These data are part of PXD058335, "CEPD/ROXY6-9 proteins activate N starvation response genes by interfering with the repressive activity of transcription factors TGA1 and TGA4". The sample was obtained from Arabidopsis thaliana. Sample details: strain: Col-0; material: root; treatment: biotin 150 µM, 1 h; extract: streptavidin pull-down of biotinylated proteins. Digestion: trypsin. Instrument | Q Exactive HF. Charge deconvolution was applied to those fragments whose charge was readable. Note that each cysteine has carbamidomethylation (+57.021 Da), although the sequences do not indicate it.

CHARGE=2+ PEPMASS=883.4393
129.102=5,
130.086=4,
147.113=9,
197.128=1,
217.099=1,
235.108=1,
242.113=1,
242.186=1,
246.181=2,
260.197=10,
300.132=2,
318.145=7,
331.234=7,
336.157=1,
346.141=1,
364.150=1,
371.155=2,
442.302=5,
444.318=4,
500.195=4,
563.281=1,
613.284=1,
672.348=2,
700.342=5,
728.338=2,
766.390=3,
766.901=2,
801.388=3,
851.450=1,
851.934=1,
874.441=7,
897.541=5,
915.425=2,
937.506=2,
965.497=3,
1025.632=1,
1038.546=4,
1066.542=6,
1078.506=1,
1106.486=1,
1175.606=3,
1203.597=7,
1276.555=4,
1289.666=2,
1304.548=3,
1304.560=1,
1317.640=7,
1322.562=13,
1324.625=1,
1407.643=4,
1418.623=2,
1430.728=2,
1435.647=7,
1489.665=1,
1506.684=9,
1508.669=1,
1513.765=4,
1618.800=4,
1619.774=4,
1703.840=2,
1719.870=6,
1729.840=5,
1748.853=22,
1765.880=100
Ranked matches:
- FSTLNHTNYS[+27.9949]ELALK (confidence 0.85)
Formula: C79H120N20O26
Theoretical neutral mass: 1764.8683 Da
Precursor mass error: -2.4 ppm
Share of listed intensity explained: 73%
Backbone bonds with an ion: 12 of 14
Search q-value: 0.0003
Precursor neutral mass: 1764.864 Da
Order not fixed by the main ion series: Y9-E11
Assigned peaks: 147.113 [y1+], 260.197 [y2+], 331.234 [y3+], 444.318 [y4+], 851.450 [y7+], 965.497 [y8+], 1066.542 [y9+], 1203.597 [y10+], 1317.640 [y11+], 1430.728 [y12+], 766.390 [y13++], 1618.800 [y14+], 235.108 [b2+], 336.157 [b3+], 563.281 [b5+], 700.342 [b6+], 801.388 [b7+], 915.425 [b8+], 1322.562 [b11+], 1435.647 [b12+], 1506.684 [b13+], 1619.774 [b14+], 129.102 [y1-H2O+], 130.086 [y1-NH3+], 242.186 [y2-H2O+], 1513.765 [y13-H2O+], 217.099 [b2-H2O+], 318.145 [b3-H2O+], 1304.560 [b11-H2O+], 1418.623 [b12-NH3+], 1489.665 [b13-NH3+], 672.348 [a6+], 874.441 [precursor-H2O++], 1765.880 [precursor+]